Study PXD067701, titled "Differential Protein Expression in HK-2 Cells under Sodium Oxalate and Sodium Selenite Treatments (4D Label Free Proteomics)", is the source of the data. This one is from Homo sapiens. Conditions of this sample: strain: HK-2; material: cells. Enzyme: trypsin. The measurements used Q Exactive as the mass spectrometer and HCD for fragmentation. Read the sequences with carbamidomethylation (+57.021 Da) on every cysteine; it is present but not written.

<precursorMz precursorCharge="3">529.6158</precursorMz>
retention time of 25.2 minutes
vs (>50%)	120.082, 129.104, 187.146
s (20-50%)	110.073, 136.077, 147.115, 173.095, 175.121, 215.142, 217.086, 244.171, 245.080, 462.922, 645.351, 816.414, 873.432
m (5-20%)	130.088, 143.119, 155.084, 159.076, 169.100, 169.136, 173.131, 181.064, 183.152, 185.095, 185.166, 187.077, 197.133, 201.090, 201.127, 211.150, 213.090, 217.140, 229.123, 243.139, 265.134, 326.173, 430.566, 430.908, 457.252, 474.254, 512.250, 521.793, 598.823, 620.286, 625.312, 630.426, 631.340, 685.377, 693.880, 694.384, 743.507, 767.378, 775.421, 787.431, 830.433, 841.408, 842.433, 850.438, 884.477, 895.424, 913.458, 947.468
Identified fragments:
110.073 → immonium H
462.922 → y12^3+
645.351 → y11^2+
173.095 → a2
175.121 → y1
694.384 → y12^2+ iso1
693.880 → y12^2+
265.134 → y4^2+
430.566 → y11^3+
201.090 → b2
767.378 → y6
895.424 → y7
Suggested sequence: AEPPALLQTHPPCR - medium, 65%
Observed mass: 1585.826 Da